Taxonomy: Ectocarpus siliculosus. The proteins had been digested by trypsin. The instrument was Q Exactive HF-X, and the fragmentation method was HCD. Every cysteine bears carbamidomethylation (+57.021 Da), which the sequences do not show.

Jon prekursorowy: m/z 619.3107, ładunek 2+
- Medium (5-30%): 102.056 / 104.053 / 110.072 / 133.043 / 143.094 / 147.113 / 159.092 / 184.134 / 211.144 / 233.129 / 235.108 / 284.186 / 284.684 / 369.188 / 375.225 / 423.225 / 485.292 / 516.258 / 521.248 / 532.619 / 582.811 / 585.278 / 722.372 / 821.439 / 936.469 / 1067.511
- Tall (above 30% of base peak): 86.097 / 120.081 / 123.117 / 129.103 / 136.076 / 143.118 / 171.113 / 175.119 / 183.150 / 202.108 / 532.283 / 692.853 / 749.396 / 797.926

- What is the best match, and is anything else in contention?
  #1 VAMDVAEVFEK - high

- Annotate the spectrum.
  imm E at 102.056 | imm M at 104.053 | imm F at 120.081 | y1-H2O at 129.103 | a2 at 143.118 | y1 at 147.113 | b2 at 171.113 | y3 at 423.225 | y6 at 722.372 | y7 at 821.439 | y8 at 936.469 | y9 at 1067.511

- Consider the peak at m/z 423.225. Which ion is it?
  m/z 423.225 represents y3, namely the last 3 residues (FEK), charge 1+.

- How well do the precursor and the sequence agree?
  Theoretical m/z = 619.3103, thus error = +0.7 ppm.

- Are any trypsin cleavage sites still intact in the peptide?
  There are none.

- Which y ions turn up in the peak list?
  y1, y3, y6, y7, y8 and y9.